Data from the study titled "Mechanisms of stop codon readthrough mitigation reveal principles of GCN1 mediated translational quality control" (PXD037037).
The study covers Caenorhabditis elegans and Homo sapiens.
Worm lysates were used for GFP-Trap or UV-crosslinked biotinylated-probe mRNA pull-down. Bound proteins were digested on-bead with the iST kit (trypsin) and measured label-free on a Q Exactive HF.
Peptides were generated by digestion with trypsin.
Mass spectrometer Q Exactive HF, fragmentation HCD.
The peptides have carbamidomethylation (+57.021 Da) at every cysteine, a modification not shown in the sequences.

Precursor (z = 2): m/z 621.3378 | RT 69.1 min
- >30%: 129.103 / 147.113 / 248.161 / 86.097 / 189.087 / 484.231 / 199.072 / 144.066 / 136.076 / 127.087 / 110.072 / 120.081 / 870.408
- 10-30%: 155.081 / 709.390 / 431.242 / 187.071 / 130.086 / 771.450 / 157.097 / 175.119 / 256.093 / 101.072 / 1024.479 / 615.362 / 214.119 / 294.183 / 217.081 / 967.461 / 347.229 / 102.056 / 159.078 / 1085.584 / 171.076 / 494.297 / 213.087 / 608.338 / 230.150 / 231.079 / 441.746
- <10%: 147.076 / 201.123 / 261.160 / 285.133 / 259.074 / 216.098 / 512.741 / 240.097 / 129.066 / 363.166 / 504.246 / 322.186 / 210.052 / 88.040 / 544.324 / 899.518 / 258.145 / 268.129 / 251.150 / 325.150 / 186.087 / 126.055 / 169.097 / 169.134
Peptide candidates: {"GVGEQGVALHFK": "confident"}
Modifications: none | Elemental formula: C56H88N16O16 | Theoretical neutral mass: 1240.6564 Da | Share of listed intensity explained: 40% | Source protein: Peptidyl-prolyl cis-trans isomerase 1 (cyn-1, P52009) | Order not fixed by the main ion series: G1-V2, G6-V7
Fragment ions: y1 (147.113), y2 (294.183), y3 (431.242), y4 (544.324), y5 (615.362), y7 (771.450), y8 (899.518), y10 (1085.584), b2 (157.097), b3 (214.119), y1-NH3 (130.086), y8-NH3^2 (441.746), b4-H2O (325.150), a2 (129.103), int. ALH (322.186), immonium L/I (86.097), immonium Q (101.072), immonium E (102.056), immonium H (110.072), immonium F (120.081)